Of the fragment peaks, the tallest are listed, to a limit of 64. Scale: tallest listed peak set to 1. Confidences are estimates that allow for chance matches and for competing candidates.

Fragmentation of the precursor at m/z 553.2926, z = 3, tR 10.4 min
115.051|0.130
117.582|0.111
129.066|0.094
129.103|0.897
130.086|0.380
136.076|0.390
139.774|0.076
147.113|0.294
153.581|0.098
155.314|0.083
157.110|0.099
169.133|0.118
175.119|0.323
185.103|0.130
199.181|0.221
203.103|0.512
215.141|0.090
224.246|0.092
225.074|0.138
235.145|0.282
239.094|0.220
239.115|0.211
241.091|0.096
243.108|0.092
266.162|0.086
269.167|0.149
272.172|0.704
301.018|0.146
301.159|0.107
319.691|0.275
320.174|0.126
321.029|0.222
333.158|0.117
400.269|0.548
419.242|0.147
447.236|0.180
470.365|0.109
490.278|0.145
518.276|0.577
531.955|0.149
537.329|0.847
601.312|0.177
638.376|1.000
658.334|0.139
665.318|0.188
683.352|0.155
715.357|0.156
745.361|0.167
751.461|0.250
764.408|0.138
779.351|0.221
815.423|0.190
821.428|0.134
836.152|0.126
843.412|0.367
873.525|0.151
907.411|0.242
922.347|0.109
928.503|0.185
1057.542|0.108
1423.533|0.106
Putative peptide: [Formyl]-RYVAM[Oxidation]GGQITHKPR
Assignment confidence: 0.40
Measured neutral mass: 1656.856 Da
Fragment annotation: 638.376 = y5, 537.329 = y4, 272.172 = y2, 518.276 = b4, 400.269 = y3, 136.076 = Y immonium, 843.412 = b8-CH4SO, 175.119 = y1, 319.691 = y5^2, 751.461 = y6, 907.411 = b8, 779.351 = b7, 239.115 = int TH, 665.318 = b5, 447.236 = b3, 601.312 = b5-CH4SO, 715.357 = b7-CH4SO, 269.167 = y4^2, 419.242 = a3, 490.278 = a4, 658.334 = b6-CH4SO, 185.103 = b1, 115.051 = int GG, 320.174 = a2, 333.158 = b5^2, 1057.542 = b10-CH4SO, 157.110 = a1, 243.108 = int GGQ, 215.141 = int IT, 266.162 = int HK

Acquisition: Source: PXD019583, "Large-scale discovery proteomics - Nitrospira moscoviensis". This one is from Nitrospira moscoviensis. Conditions of this sample: strain: M-1; genome: NZ_CP011801.1; material: cells; medium: NOB mineral salts medium with nitrite; setting: membrane bioreactor, steady state; extract: membrane protein fraction (DDM solubilised). Digestion protease: trypsin. The spectra were recorded on Q Exactive.